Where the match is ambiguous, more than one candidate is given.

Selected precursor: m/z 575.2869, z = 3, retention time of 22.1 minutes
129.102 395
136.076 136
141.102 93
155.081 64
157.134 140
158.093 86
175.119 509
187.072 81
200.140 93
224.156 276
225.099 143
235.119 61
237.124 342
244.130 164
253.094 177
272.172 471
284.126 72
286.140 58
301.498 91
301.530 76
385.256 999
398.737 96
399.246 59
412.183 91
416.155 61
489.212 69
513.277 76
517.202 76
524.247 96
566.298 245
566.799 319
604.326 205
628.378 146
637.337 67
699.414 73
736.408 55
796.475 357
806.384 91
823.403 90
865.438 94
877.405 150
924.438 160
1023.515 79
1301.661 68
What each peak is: [(175.119, "y(1) +R"), (385.256, "y(3) +PI"), (628.378, "y(5) +KD"), (699.414, "y(6) +A"), (796.475, "y(7) +P"), (398.737, "y(7)^2"), (604.326, "y(11)^2"), (517.202, "b(4)"), (158.093, "y(1)-17"), (237.124, "a(2)"), (489.212, "a(4)"), (155.081, "internal-PG"), (187.072, "internal-GE"), (200.140, "internal-AK"), (225.099, "internal-DH-28"), (235.119, "internal-HP"), (244.130, "internal-KD"), (253.094, "internal-DH"), (284.126, "internal-PGE"), (412.183, "internal-PGEQ"), (416.155, "internal-YDH"), (136.076, "imm Y")]
Peptide matches: {"TYDHPGEQPAKDPIR": "highly likely"}
Monoisotopic mass: 1722.8325 Da; Intensity explained: 56%; Cleavages seen: 6 of 14; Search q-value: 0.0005; Observed mass: 1722.839 Da

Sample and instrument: Origin (species): Streptomyces peucetius subsp. caesius. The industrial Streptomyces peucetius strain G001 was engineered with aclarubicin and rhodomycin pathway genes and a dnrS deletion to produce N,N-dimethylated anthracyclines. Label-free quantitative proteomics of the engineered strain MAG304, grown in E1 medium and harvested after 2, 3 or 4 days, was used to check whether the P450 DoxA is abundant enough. Enzyme used for proteolysis: trypsin. The instrument in this experiment was Q Exactive HF; ions were fragmented by HCD.